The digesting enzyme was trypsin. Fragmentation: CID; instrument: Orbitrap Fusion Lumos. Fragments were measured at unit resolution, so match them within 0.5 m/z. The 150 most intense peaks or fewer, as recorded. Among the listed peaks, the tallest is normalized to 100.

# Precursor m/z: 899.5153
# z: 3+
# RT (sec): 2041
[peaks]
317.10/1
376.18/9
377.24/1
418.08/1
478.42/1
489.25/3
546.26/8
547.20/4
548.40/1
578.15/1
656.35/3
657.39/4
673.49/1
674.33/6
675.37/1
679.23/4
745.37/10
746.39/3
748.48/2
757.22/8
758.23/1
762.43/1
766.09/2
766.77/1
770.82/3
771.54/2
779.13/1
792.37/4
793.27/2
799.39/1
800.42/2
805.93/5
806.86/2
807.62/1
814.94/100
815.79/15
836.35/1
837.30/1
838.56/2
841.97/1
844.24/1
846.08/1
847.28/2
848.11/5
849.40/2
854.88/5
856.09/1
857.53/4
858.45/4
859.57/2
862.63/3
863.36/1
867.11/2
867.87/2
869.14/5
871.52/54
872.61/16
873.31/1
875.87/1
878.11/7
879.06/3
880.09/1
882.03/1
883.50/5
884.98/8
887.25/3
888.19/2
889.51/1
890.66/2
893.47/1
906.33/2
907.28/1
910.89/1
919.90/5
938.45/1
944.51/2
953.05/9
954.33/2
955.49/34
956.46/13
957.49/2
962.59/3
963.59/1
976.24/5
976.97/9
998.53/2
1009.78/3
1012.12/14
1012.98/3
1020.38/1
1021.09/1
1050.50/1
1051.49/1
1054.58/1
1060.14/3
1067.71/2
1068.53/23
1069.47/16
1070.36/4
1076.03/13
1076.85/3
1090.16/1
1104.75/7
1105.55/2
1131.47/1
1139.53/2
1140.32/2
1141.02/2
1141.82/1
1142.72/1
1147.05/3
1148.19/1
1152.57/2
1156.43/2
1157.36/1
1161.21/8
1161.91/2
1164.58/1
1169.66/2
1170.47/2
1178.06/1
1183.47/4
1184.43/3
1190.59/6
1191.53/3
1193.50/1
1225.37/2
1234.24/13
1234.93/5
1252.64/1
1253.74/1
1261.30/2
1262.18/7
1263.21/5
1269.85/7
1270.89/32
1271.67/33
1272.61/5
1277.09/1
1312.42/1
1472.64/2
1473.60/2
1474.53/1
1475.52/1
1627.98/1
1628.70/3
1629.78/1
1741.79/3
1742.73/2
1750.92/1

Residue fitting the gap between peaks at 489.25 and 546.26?
The observed gap, 57.01, agrees with the residue mass of glycine (G), 57.02.

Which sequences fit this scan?
[+229.1629]-STC[+57.0215]TINYSK[+229.1629]DLPLAQGIK[+229.1629] (firm)

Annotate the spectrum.
814.94 (b10 2+ or y11 2+); 871.52 (b11 2+); 955.49 (y7); 1068.53 (y8); 1012.12 (b14 2+); 956.46 (y7 M+1); 1076.03 (b15 2+); 745.37 (y5); 953.05 (y13 2+); 976.97 (b13 2+); 376.18 (y1); 546.26 (y3); 1161.21 (b17 2+); 757.22 (b9 2+); 674.33 (y4); 1190.59 (y17 2+); 919.90 (b12 2+); 858.45 (y6); 657.39 (y4-NH3); 792.37 (b5); 679.23 (b4); 547.20 (y3 M+1); 1628.70 (b10); 656.35 (y4-H2O); 770.82 (y10 2+); 746.39 (y5 M+1); 1060.14 (y15 2+); 1741.79 (b11); 489.25 (y2); 793.27 (b5 M+1); 1742.73 (b11 M+1); 1156.43 (b8); 859.57 (y6 M+1); 675.37 (y4 M+1); 1157.36 (b8 M+1); 1629.78 (b10 M+1); 377.24 (y1 M+1)

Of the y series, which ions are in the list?
y1, y2, y3, y4, y5, y6, y7, y8, y10, y13, y15 and y17.

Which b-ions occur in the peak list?
b4, b5, b8, b9, b10, b11, b12, b13, b14, b15 and b17.

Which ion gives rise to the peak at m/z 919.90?
At m/z 919.90: b12 2+, corresponding to the first 12 residues (STCTINYSKDLP), charge 2+.

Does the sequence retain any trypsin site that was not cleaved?
1, C-terminal to K9.